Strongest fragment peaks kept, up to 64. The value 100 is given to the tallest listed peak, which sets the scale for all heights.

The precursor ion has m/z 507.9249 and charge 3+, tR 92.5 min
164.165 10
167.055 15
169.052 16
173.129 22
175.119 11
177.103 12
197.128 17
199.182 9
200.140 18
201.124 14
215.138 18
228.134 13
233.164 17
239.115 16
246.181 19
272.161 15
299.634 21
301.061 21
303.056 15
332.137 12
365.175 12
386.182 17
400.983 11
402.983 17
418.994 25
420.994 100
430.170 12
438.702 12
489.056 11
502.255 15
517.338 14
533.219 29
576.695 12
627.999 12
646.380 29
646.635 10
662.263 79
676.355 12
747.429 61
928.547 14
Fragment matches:
ion	m/z
y2 +VK	246.181
y5 +TGL	517.338
y6 +E	646.380
y7 +T	747.429
b2 +TH	239.115
b3 +F	386.182
b4 +M(ox)	533.219
b5 +E	662.263
b7++ +IT	438.702
precursor-NH3+++	502.255
TGL internal	272.161
Rank 1: THFM(ox)EITETGLVK, probability 0.99
Modified residues: oxidation on M4
Calculated monoisotopic mass: 1520.7545 Da
Error: -1.1 ppm
Bonds covered: 8 of 12
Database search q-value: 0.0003
Species: Aquifex aeolicus

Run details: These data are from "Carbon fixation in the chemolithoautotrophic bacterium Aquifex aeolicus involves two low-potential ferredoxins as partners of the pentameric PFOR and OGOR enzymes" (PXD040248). Species: Aquifex aeolicus. Recorded for this sample: strain: VF5; material: cells; medium: SME mineral medium with H2/CO2 and thiosulfate; time: late exponential phase; extract: soluble fraction. The peptides come from proteins digested with trypsin. Instrument used: Q Exactive. Fragmentation used: HCD.